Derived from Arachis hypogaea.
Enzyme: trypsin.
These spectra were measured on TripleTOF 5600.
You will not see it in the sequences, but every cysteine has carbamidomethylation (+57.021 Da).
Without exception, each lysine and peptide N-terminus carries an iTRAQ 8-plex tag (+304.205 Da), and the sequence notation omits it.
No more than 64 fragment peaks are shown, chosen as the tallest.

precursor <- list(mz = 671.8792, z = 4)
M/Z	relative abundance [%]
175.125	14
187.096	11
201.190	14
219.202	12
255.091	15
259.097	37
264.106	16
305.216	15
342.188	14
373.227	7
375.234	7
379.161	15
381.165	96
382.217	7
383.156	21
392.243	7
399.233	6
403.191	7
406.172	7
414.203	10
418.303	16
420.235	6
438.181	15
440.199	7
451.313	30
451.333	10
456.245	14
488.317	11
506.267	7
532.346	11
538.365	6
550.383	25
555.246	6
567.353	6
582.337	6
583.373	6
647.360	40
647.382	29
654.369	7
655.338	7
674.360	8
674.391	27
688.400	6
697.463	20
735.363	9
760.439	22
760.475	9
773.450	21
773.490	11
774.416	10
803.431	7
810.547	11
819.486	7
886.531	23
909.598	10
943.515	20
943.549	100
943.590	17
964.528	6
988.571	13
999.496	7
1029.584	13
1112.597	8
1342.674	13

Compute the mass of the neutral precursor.
(m/z − 1.00728) × 4 = 2683.488 Da.

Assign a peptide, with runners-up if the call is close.
  LNDLLDALDFNQVVIFVK | 0.99

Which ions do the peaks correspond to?
647.360 b3, 451.313 y1, 550.383 y2, 760.439 b4, 697.463 y3, 418.303 b1, 988.571 b6, 532.346 b2, 810.547 y4, 909.598 y5

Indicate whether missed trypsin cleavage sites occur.
The peptide contains none.

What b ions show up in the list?
b1, b2, b3, b4 and b6.

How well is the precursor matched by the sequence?
Taking 671.8925 as the calculated m/z, the error equals -19.8 ppm.

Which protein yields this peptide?
RNA helicase (Ahy_A02g009950, A0A445EIW8), residues 786 to 803 (shared; other genes: 2).